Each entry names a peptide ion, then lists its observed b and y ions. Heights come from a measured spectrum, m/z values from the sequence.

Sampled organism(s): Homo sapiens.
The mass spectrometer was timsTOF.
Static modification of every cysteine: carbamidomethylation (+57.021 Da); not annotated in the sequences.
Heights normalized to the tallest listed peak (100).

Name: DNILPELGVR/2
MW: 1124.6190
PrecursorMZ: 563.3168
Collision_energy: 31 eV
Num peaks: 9
230.08 25 b2+
343.16 39 b3+
444.29 19 y4+
456.25 29 b4+
573.34 28 y5+
670.39 100 y6+
783.47 37 y7+
852.45 14 b8+
896.56 12 y8+

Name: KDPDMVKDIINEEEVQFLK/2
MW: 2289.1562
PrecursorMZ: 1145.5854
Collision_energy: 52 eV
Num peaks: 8
587.25 51 b5+
634.39 85 y5+
686.32 30 b6+
814.41 91 b7+
929.44 30 b8+
1042.52 30 b9+
1135.56 100 y9+
1361.73 44 y11+

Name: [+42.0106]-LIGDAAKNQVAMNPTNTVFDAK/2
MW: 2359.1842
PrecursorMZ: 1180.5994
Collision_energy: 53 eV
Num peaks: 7
333.18 100 y3+
579.31 64 y5+
794.40 9 y7+
992.50 66 y9+
1106.55 71 y10+
1237.59 43 y11+
1308.63 58 y12+

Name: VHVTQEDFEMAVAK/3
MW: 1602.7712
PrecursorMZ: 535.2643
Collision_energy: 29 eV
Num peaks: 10
388.26 93 y4+
437.25 59 b4+
519.30 100 y5+
565.31 69 b5+
648.34 65 y6+
729.34 77 b13++
795.41 11 y7+
809.38 9 b7+
910.43 52 y8+
956.45 75 b8+

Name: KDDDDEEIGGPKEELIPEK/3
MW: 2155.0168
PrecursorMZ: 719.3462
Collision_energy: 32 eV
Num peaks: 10
359.16 78 b3+
373.21 62 y3+
718.25 36 b6+
719.89 77 y13++
779.33 53 b14++
784.41 45 y14++
960.38 53 b8+
1014.47 100 y18++
1074.42 8 b10+
1171.47 20 b11+

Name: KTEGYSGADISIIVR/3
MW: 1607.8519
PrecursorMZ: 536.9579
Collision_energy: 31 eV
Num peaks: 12
387.27 34 y3+
500.36 39 y4+
579.28 15 b5+
587.39 100 y5+
666.31 34 b6+
700.47 35 y6+
723.33 29 b7+
794.37 33 b8+
815.50 23 y7+
909.39 48 b9+
1022.48 30 b10+
1109.51 41 b11+